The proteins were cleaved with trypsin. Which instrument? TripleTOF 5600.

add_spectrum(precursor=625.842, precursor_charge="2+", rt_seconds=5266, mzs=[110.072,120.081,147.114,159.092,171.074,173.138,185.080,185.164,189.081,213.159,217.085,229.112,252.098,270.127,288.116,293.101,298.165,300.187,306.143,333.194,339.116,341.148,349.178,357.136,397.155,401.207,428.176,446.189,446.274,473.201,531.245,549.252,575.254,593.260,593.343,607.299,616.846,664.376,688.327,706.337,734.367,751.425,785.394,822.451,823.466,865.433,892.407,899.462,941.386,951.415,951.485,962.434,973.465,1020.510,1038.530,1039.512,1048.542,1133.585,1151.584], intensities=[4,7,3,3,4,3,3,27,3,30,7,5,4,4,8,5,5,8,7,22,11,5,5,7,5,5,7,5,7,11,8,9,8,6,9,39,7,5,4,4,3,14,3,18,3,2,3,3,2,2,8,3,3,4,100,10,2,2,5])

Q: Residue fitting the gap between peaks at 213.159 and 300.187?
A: It works out to 87.028, which fits serine (S) (residue mass 87.032).

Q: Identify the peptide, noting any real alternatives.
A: VLSEASAFIWK
Match confidence: 99%
Next best: nothing close

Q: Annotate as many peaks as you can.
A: 147.114 y(1)+ +K; 333.194 y(2)+ +W; 446.274 y(3)+ +I; 593.343 y(4)+ +F; 664.376 y(5)+ +A; 751.425 y(6)+ +S; 822.451 y(7)+ +A; 951.485 y(8)+ +E; 1038.530 y(9)+ +S; 213.159 b(2)+ +VL; 300.187 b(3)+ +S; 1020.510 y(9)-H2O+; 1133.585 y(10)-H2O+; 185.164 a(2)+; 616.846 prec-H2O++; 288.116 SEA internal; 306.143 SAF internal; 120.081 imm. F; 159.092 imm. W

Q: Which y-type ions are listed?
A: y1, y2, y3, y4, y5, y6, y7, y8 and y9.

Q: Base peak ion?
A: The ion at m/z 1038.530 is y(9)+, corresponding to the last 9 residues (SEASAFIWK), charge 1+.

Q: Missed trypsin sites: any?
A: No.